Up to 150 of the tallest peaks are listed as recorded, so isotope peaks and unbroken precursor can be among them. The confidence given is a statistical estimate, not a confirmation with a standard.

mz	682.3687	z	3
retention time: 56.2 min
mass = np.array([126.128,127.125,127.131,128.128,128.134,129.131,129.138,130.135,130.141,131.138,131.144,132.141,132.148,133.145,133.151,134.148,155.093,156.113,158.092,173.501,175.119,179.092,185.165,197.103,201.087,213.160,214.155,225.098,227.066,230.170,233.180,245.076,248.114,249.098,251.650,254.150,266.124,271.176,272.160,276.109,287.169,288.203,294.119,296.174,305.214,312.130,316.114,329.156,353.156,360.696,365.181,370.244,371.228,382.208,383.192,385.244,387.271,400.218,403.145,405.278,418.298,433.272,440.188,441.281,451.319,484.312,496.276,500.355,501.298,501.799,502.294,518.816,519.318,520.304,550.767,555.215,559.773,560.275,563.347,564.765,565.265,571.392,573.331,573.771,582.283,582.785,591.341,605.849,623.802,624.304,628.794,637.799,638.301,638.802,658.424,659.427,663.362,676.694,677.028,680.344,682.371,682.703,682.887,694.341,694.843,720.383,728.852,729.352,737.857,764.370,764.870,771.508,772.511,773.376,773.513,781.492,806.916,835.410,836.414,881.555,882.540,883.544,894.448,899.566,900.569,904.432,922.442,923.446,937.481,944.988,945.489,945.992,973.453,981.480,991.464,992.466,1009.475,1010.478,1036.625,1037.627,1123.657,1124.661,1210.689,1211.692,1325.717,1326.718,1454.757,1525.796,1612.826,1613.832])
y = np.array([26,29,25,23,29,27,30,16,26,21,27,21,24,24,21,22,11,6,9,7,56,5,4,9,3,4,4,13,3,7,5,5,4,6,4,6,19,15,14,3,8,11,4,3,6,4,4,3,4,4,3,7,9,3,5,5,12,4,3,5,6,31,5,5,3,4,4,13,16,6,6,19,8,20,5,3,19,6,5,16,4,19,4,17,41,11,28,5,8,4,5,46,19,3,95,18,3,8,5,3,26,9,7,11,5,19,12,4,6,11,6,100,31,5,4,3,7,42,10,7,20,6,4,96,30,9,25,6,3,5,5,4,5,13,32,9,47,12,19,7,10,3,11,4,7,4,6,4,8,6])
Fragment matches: y1+ +R (175.119), y2+ +L (288.203), y3+ +V (387.271), y4+ +L (500.355), y5+ +A (571.392), y6+ +S (658.424), y7+ +I (771.508), y8+ +Q (899.566), y9+ +H (1036.625), y9++ (518.816), y10+ +S (1123.657), y11+ +S (1210.689), y11++ (605.849), y12+ +D (1325.717), y12++ (663.362), y13+ +E (1454.757), y14+ +A (1525.796), y15+ +S (1612.826), y15++ (806.916), b1+ +(tmtpro)-Q (433.272), b2+ +S (520.304), b3+ +A (591.341), b4+ +E (720.383), b5+ +D (835.410), b6+ +S (922.442), b7+ +S (1009.475), b8++ +H (573.771), b9++ +Q (637.799), b10++ +I (694.341), b11++ +S (737.857), b12++ +A (773.376), y1-NH3+ (158.092), y2-NH3+ (271.176), y3-NH3+ (370.244), y8-H2O+ (881.555), y8-NH3+ (882.540), y8-H2O++ (441.281), b2-H2O+ (502.294), b3-H2O+ (573.331), b6-H2O+ (904.432), b7-H2O+ (991.464), b8-H2O++ (564.765), b9-H2O++ (628.794), b11-H2O++ (728.852), b12-H2O++ (764.370), a1+ (405.278), a3+ (563.347), a6+ (894.448), a7+ (981.480), parent-NH3+++ (676.694), parent+++ (682.371), internal-LV-CO (185.165), internal-SH-CO (197.103), internal-AE (201.087), internal-LV (213.160), internal-SH (225.098), internal-ED-H2O (227.066), internal-ED (245.076), internal-ISA-H2O (254.150), internal-HQ (266.124), internal-ISA (272.160), internal-SSH-H2O (294.119), internal-SSH (312.130), internal-AED (316.114), internal-SHQ (353.156), internal-SALV (371.228), internal-ISAL (385.244), internal-QISA (400.218), internal-SAED (403.145), internal-SSHQ (440.188), tag ion (305.214), tag reporter (126.128), tag reporter (127.125), tag reporter (127.131), tag reporter (128.128), tag reporter (128.134), tag reporter (129.131), tag reporter (129.138), tag reporter (130.135), tag reporter (130.141), tag reporter (131.138), tag reporter (131.144), tag reporter (132.141), tag reporter (132.148), tag reporter (133.145), tag reporter (133.151), tag reporter (134.148), y9++ isotope (519.318), b8-H2O++ isotope (565.265), b9++ isotope (638.301), b9++ 2nd isotope (638.802), y6+ isotope (659.427), parent-NH3+++ isotope (677.028), parent+++ isotope (682.703), b10++ isotope (694.843), b11-H2O++ isotope (729.352), b12-H2O++ isotope (764.870), y7+ isotope (772.511), y7+ 2nd isotope (773.513), b5+ isotope (836.414), y8-NH3+ isotope (883.544), y8+ isotope (900.569), b6+ isotope (923.446), b7-H2O+ isotope (992.466), b7+ isotope (1010.478), y9+ isotope (1037.627), y10+ isotope (1124.661), y11+ isotope (1211.692), y12+ isotope (1326.718), y15+ isotope (1613.832)
Rank 1: (tmtpro)-QSAEDSSHQISALVLR
Certainty: 0.99
Mods: a TMTpro tag on the N-terminus; Molecular formula: C80[13C]7H146N24[15N]2O30; Theoretical neutral mass: 2044.0874 Da; Mass error: -1.5 ppm; Matched intensity: 87%; Cleavages seen: 15 of 15; Protein match: Rab GTPase-binding effector protein 1 (Rabep1, O35550); Measured neutral mass: 2044.084 Da

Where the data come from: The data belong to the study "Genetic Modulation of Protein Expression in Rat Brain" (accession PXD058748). The sample is from Rattus norvegicus. Experimental condition: material: whole brain. Proteins were digested with trypsin. The mass spectrometer used was Orbitrap Fusion, with HCD as the fragmentation method.